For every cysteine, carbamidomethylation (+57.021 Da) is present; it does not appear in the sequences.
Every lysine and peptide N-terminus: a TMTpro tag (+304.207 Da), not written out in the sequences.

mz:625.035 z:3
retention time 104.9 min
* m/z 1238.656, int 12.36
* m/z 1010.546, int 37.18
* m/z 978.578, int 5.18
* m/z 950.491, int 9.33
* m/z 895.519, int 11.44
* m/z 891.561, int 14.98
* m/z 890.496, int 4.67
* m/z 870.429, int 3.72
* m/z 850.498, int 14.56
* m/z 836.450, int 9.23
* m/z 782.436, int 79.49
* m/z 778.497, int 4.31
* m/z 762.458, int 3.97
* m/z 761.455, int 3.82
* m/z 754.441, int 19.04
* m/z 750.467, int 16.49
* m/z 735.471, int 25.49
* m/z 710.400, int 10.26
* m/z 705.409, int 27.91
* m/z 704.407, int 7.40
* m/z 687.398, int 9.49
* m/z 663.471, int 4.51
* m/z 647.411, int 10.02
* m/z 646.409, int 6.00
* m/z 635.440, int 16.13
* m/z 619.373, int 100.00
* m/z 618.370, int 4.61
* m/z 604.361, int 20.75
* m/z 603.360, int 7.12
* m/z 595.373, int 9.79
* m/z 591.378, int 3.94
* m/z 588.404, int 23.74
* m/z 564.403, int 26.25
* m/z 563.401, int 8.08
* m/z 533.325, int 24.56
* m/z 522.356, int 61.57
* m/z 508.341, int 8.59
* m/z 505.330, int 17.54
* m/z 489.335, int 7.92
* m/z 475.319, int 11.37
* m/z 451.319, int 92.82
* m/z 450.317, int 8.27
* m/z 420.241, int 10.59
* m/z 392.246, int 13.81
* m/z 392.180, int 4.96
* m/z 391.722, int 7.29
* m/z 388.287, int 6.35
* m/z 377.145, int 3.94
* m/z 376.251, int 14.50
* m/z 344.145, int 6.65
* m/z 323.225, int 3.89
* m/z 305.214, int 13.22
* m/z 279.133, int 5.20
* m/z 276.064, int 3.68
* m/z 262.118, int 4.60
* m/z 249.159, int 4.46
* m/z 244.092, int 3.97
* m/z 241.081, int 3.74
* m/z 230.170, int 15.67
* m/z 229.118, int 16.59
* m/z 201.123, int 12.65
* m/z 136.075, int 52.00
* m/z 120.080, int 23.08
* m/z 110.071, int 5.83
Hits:
* SLNYIDLDLAK (prob. 99%)
Elemental formula: C73[13C]14H143N15[15N]4O25
Marked peaks: 451.319 [y1], 522.356 [y2], 635.440 [y3], 750.467 [y4], 978.578 [y6], 392.246 [b1], 505.330 [b2], 619.373 [b3], 782.436 [b4], 895.519 [b5], 1010.546 [b6], 1238.656 [b8], 591.378 [a3], 754.441 [a4], 201.123 [internal ID-CO], 229.118 [internal ID], 344.145 [internal DLD], 392.180 [internal YID], 136.075 [immonium Y], 305.214 [cleaved tag]
Another precursor seems to contribute: ALDTMNFDVIK, charge 3, m/z 625.69; its peaks: 489.335 [b2], 564.403 [y2], 604.361 [b3], 663.471 [y3], 705.409 [b4], 778.497 [y4], 836.450 [b5], 950.491 [b6]

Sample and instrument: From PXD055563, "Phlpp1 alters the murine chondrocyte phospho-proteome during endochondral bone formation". Species: Mus musculus. Sample details: material: chondrocytes; extract: total protein (unenriched); fraction: 09. The peptides come from proteins digested with trypsin. Instrument for these spectra: Orbitrap Fusion Lumos.